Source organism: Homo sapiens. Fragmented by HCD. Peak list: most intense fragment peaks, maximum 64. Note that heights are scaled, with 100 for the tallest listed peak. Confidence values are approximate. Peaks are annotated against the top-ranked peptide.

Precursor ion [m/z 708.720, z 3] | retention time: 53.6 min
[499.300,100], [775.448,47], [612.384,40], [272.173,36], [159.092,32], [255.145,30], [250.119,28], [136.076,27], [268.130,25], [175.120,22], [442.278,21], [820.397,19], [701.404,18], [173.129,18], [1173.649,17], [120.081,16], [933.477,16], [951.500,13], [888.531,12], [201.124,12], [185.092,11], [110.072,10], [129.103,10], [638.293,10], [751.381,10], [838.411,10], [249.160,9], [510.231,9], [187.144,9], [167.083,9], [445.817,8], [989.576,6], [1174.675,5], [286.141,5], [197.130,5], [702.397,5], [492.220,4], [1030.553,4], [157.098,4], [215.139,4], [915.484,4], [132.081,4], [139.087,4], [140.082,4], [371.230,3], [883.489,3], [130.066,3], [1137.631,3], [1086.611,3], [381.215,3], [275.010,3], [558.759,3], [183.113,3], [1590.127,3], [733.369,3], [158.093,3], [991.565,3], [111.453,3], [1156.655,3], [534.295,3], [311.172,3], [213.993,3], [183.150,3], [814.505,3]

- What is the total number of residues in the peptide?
  The peptide is 20 residues long.

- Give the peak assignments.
  y1 at 175.120 | y2 at 272.173 | y4 at 442.278 | y5 at 499.300 | y6 at 612.384 | y7 at 775.448 | y8 at 888.531 | y9 at 989.576 | y11 at 1173.649 | b5 at 510.231 | b6 at 638.293 | b7 at 751.381 | b8 at 838.411 | b9 at 951.500 | y1-NH3 at 158.093 | y2-NH3 at 255.145 | y11-NH3 at 1156.655 | b5-H2O at 492.220 | b7-H2O at 733.369 | b8-H2O at 820.397 | b9-H2O at 933.477 | internal-PS-CO at 157.098 | internal-PS-H2O at 167.083 | internal-TV-CO at 173.129 | internal-TV-H2O at 183.113 | internal-PS at 185.092 | internal-TL-CO at 187.144 | internal-TL-H2O at 197.130 | internal-TV at 201.124 | internal-TL at 215.139 | internal-PST-H2O at 268.130 | internal-PST at 286.141 | imm. H at 110.072 | imm. Y at 136.076

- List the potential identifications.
  N(+0.98)GHTVQLSLPSTLYLGGLPR (0.99)

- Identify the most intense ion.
  Peak at m/z 499.300, assigned y5: the last 5 residues (GGLPR), charge 1+.

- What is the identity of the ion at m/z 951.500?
  The peak at m/z 951.500 is the ion b9, which here means the first 9 residues (NGHTVQLSL), charge 1+.